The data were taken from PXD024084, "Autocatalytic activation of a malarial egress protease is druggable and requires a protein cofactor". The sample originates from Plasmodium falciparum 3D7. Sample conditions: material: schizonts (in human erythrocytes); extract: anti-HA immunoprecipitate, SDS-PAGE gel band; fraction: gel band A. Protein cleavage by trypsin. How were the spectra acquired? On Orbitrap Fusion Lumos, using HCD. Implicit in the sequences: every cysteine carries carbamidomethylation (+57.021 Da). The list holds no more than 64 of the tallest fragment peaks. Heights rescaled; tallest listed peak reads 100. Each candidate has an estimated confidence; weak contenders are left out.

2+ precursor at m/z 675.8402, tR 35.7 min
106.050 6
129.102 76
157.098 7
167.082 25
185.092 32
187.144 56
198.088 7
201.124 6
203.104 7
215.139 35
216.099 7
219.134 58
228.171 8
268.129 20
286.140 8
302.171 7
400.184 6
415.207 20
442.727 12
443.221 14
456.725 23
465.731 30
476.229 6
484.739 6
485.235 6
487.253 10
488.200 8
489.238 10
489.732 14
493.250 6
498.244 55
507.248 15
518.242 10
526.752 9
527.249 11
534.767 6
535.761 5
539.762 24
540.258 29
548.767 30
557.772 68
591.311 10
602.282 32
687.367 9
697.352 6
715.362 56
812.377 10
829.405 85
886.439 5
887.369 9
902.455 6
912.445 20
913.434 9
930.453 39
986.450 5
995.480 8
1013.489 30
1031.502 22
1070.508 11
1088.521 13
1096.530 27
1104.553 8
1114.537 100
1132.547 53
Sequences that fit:
1. KVGSDDLNTTTIS: very high, 99%
Bond coverage: 9 of 12 | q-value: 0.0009 | Observed mass: 1349.666 Da
Annotated peaks:
- y1+, 106.050
- internal VG-CO, 129.102
- internal VG, 157.098
- internal TT-H2O, 185.092
- internal TI-CO, 187.144
- internal NT-H2O, 198.088
- y2-H2O+, 201.124
- internal TT, 203.104
- internal TI, 215.139
- internal NT, 216.099
- y2+, 219.134
- b2+, 228.171
- y3-H2O+, 302.171
- b8++, 415.207
- b9-H2O++, 456.725
- b9++, 465.731
- b5+, 487.253
- b10-H2O++, 507.248
- b11-H2O++, 557.772
- b6+, 602.282
- a7+, 687.367
- b7-H2O+, 697.352
- b7+, 715.362
- b8-NH3+, 812.377
- b8+, 829.405
- a9+, 902.455
- b9-H2O+, 912.445
- b9-NH3+, 913.434
- b9+, 930.453
- b10-H2O+, 1013.489
- b10+, 1031.502
- a11+, 1104.553
- b11-H2O+, 1114.537
- b11+, 1132.547